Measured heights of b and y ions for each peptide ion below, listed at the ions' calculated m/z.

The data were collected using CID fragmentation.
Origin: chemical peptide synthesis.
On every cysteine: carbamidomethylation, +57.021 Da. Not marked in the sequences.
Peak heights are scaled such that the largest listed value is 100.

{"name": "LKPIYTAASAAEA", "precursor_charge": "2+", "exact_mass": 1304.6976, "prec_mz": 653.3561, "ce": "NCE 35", "mz_array": [219.098, 242.186, 290.135, 339.239, 358.721, 361.172, 429.758, 448.204, 452.323, 473.274, 508.792, 519.241, 544.311, 590.278, 596.814, 608.832, 615.386, 691.326, 716.434, 787.471, 854.389, 858.508, 945.540, 1016.578, 1064.526, 1087.615, 1216.657], "intensity_array": [7, 29, 7, 6, 9, 3, 8, 12, 10, 5, 9, 13, 19, 15, 5, 67, 33, 17, 20, 25, 23, 39, 22, 38, 100, 91, 2], "annotation": ["y2", "b2", "y3", "b3", "b6^2", "y4", "b8^2", "y5", "b4", "b9^2", "b10^2", "y6", "b11^2", "y7", "y12^2", "b12^2", "b5", "y8", "b6", "b7", "y9", "b8", "b9", "b10", "y11", "b11", "b12"]}

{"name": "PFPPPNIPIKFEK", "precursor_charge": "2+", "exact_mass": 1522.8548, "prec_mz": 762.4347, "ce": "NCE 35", "mz_array": [543.321, 591.848, 640.374, 713.908, 1085.635, 1182.688, 1279.741], "intensity_array": [3, 2, 100, 2, 2, 3, 2], "annotation": ["y9^2", "y10^2", "y11^2", "y12^2", "y9", "y10", "y11"]}

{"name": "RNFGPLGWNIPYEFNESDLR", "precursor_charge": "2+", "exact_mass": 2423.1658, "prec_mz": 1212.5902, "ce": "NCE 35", "mz_array": [418.220, 490.262, 572.294, 619.305, 626.833, 635.291, 685.378, 691.833, 708.365, 733.348, 742.399, 748.854, 772.886, 841.894, 846.420, 870.405, 880.416, 903.442, 926.947, 928.479, 967.963, 975.473, 1003.984, 1009.458, 1011.479, 1042.522, 1077.518, 1125.534, 1134.540, 1155.606, 1172.522, 1252.659, 1269.575, 1382.659, 1415.722, 1496.702, 1544.765, 1682.781, 1691.833, 1739.802, 1805.876, 1934.918, 1949.939], "intensity_array": [8, 24, 8, 13, 8, 5, 13, 8, 11, 11, 24, 8, 11, 3, 13, 5, 58, 21, 11, 26, 100, 11, 5, 11, 3, 45, 34, 18, 11, 82, 39, 32, 66, 18, 18, 24, 68, 18, 16, 8, 11, 24, 8], "annotation": ["b3", "y4", "b5", "y5", "b11^2", "y10^2", "b6", "y11^2", "b12^2", "y6", "b7", "y12^2", "b13^2", "y13^2", "b14^2", "y14^2", "y7", "b15^2", "y15^2", "b8", "b16^2", "y16^2", "y17^2", "y8", "b17^2", "b9", "y18^2", "b19^2", "y19^2", "b10", "y9", "b11", "y10", "y11", "b12", "y12", "b13", "y13", "b14", "y14", "b15", "b16", "y16"]}

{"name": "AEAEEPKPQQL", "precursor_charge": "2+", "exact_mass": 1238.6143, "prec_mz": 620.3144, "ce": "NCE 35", "mz_array": [201.087, 260.160, 272.124, 355.713, 388.219, 401.167, 420.235, 426.709, 484.756, 485.272, 490.738, 520.275, 530.209, 554.767, 584.796, 613.367, 627.262, 710.420, 755.357, 839.462, 968.505, 980.468, 1039.542, 1108.527], "intensity_array": [14, 9, 10, 3, 4, 15, 4, 2, 3, 23, 13, 23, 63, 79, 7, 5, 1, 100, 15, 25, 10, 29, 14, 3], "annotation": ["b2", "y2", "b3", "y6^2", "y3", "b4", "y7^2", "b8^2", "y8^2", "y4", "b9^2", "y9^2", "b5", "b10^2", "y10^2", "y5", "b6", "y6", "b7", "y7", "y8", "b9", "y9", "b10"]}

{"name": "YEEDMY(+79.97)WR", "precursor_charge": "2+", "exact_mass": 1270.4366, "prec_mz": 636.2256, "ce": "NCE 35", "mz_array": [293.113, 361.198, 368.138, 422.156, 425.651, 490.173, 537.183, 554.694, 604.228, 668.223, 735.268, 850.295, 911.253, 979.338, 1097.332, 1108.380], "intensity_array": [47, 20, 3, 20, 3, 8, 16, 6, 61, 14, 27, 63, 11, 100, 8, 4], "annotation": ["b2", "y2", "y4^2", "b3", "y5^2", "y6^2", "b4", "y7^2", "y3", "b5", "y4", "y5", "b6", "y6", "b7", "y7"]}

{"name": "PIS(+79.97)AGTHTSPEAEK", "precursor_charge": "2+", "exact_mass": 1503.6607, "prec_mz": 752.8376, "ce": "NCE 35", "mz_array": [347.193, 573.288, 647.769, 660.320, 704.311, 744.308, 898.427, 1056.496, 1127.533], "intensity_array": [1, 3, 2, 3, 100, 5, 1, 1, 1], "annotation": ["y3", "y5", "y12^2", "y6", "y13^2", "b7", "y8", "y10", "y11"]}

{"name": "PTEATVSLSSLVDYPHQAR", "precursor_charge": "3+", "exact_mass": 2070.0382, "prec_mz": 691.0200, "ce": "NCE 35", "mz_array": [199.108, 246.156, 256.140, 304.667, 328.150, 374.215, 386.198, 399.187, 493.246, 500.235, 511.274, 549.788, 599.304, 608.326, 636.820, 736.878, 771.390, 786.412, 799.420, 836.936, 849.423, 872.455, 886.452, 913.452, 936.976, 948.971, 973.484, 985.485, 987.500, 1086.568, 1098.569, 1185.601, 1272.633, 1300.663, 1472.749], "intensity_array": [1, 2, 8, 7, 9, 6, 15, 7, 9, 7, 7, 4, 10, 55, 25, 62, 28, 40, 3, 27, 2, 42, 48, 5, 100, 2, 5, 24, 37, 3, 4, 4, 3, 13, 2], "annotation": ["b2", "y2", "y4^2", "y5^2", "b3", "y3", "y6^2", "b4", "y8^2", "b5", "y4", "y9^2", "b6", "y5", "y11^2", "y13^2", "y6", "y14^2", "b8", "y15^2", "b16^2", "y16^2", "b9", "b17^2", "y17^2", "b18^2", "b10", "y8", "y18^2", "b11", "y9", "y10", "y11", "b13", "y13"]}